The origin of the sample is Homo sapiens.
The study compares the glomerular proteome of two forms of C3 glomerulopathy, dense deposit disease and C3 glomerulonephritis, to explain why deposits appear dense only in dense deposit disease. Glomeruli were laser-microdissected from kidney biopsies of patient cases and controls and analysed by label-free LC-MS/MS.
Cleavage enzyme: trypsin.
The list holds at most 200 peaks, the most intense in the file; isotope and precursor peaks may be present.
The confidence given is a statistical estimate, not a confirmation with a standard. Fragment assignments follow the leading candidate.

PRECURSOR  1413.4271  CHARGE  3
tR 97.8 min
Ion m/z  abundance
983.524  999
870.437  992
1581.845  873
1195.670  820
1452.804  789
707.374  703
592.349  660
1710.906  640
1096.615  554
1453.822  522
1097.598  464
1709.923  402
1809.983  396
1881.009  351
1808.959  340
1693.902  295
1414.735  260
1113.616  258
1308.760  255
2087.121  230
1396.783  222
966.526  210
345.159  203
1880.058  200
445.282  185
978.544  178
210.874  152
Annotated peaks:
983.524: y9
870.437: y8
1581.845: y15
1195.670: y11
1452.804: y14
707.374: y7
592.349: y6
1096.615: y10
1709.923: y16
1808.959: y17
1113.616: b10
1308.760: y12
966.526: b9
345.159: internal C[Carbamidomethyl]LA
1880.058: y18
445.282: y5
Suggested sequence: LVSYSGVLFFLKQQSQFLC[Carbamidomethyl]LAVQEGSLVLLYDFGAGLK, 0.90
Elemental formula: C200H309N45O54S
Monoisotopic mass: 4237.2537 Da
Cleavages seen: 15 of 37
Protein: Laminin subunit alpha-5 (LAMA5, O15230)
Residues: 2972-3009
Organism: Homo sapiens
Precursor neutral mass: 4237.259 Da